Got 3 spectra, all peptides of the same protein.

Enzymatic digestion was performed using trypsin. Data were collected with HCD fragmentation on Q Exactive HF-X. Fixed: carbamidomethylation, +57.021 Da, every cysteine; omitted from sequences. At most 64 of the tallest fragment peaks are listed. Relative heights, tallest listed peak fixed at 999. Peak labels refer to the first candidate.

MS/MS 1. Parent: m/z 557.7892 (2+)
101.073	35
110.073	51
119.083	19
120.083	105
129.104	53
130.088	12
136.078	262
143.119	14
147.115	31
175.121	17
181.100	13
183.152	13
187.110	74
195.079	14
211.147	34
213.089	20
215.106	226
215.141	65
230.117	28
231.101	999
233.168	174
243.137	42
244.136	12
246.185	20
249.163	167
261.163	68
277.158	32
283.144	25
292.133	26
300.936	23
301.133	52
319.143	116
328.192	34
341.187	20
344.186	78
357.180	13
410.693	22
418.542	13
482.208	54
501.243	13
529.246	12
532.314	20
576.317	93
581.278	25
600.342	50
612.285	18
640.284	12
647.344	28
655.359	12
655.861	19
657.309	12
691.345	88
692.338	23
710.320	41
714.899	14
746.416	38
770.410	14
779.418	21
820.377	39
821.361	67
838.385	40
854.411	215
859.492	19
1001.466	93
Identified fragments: 175.12 y1, 576.32 y6, 691.35 y7, 854.41 y8, 501.24 y9^2, 261.16 b2, 233.17 a2, 120.08 F immonium, 136.08 Y immonium
Match: IFYDGTVGSR
Reliability: confident, 99%
Alternatives: none close
Probable second peptide in the scan: IYQEVYHY (2+), giving 277.16 b2, 319.14 y2, 482.21 y3, 581.28 y4, 710.32 y5, 838.39 y6

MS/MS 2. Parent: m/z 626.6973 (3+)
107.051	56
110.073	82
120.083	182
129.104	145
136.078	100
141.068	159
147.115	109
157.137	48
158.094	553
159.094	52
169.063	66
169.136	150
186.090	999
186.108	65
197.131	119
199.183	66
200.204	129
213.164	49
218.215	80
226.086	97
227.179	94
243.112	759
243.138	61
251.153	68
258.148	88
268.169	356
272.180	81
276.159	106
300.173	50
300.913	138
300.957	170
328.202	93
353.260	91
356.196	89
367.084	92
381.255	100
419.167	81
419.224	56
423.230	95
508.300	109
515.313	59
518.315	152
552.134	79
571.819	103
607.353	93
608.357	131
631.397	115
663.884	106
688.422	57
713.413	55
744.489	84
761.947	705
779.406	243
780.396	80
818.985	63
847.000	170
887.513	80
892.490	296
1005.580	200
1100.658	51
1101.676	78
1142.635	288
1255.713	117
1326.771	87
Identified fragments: 147.12 y1, 276.16 y2, 423.23 y3, 607.35 y5, 779.41 y7, 892.49 y8, 1005.58 y9, 1142.64 y10, 571.82 y10^2, 1255.71 y11, 1326.77 y12, 663.88 y12^2, 713.41 y13^2, 761.95 y14^2, 847.00 y16^2, 186.09 b2, 243.11 b3, 356.20 b4, 129.10 y1-18, 258.15 y2-18, 169.06 b2-17, 226.09 b3-17, 158.09 a2, 328.20 a4, 169.14 internal PV-28, 197.13 internal PV, 199.18 internal IL-28, 227.18 internal IL, 251.15 internal IH, 268.17 internal GLP, 381.26 internal LPVA, 518.32 internal PVAIH, 631.40 internal PVAIHI, 110.07 H immonium, 120.08 F immonium
Match: NAGLPVAIHILGDLAFEK
Reliability: confident, 99%
Alternatives: none close

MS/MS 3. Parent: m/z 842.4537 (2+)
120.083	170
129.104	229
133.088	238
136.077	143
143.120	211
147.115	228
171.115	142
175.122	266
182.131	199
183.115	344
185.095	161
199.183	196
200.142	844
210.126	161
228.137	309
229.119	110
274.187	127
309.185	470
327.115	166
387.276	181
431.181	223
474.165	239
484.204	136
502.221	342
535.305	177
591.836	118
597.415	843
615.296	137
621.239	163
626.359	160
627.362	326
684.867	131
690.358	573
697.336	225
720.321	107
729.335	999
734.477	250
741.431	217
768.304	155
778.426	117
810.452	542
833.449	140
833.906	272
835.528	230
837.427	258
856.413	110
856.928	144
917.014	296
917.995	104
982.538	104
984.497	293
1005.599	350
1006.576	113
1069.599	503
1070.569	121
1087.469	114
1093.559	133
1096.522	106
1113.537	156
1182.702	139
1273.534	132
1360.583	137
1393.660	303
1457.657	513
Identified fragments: 175.12 y1, 274.19 y2, 387.28 y3, 597.42 y5, 734.48 y6, 835.53 y7, 982.54 y8, 1069.60 y9, 535.31 y9^2, 1182.70 y10, 591.84 y10^2, 627.36 y11^2, 684.87 y12^2, 741.43 y13^2, 431.18 b4, 502.22 b5, 615.30 b6, 1087.47 b10, 1005.60 y9-64, 484.20 b5-18, 810.45 prec-64^2, 833.45 prec-18^2
Match: SDLDALSM(ox)THPILVR
Reliability: confident, 99%
Alternatives: none close
Probable second peptide in the scan: QVPSCEFFPM(ox)EAVK (2+), giving 147.12 y1, 228.14 b2, 690.36 y6, 837.43 y7, 984.50 y8, 1113.54 y9, 1457.66 y12

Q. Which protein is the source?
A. Amidohydrolase (RAK27_16275, A0AAW9K6H0, Carnobacterium maltaromaticum).

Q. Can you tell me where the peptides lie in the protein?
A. SDLDALSMTHPILVR (125-139), IFYDGTVGSR (285-294), NAGLPVAIHILGDLAFEK (328-345).

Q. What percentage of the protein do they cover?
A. They account for 43 of the protein's 529 residues (8%).